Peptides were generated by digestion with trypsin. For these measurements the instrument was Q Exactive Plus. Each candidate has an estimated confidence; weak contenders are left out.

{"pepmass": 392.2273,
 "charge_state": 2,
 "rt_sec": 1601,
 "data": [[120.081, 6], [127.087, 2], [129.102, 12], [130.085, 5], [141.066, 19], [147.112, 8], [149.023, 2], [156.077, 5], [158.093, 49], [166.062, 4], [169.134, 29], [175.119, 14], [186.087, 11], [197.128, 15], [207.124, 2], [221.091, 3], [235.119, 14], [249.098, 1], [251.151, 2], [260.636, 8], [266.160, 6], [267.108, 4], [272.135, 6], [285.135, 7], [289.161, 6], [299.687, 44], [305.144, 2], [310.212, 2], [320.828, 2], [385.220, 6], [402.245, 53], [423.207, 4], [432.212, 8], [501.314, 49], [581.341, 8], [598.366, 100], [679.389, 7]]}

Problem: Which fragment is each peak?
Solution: 175.119 y1+ | 402.245 y4+ | 501.314 y5+ | 598.366 y6+ | 299.687 y6++ | 186.087 b2+ | 385.220 y4-NH3+ | 581.341 y6-NH3+ | 158.093 a2+ | 169.134 internal-PV-CO | 197.128 internal-PV

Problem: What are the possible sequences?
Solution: GQPVGGLR - very likely, 95%

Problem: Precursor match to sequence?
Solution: The computed m/z is 392.2272; the error is therefore +0.2 ppm.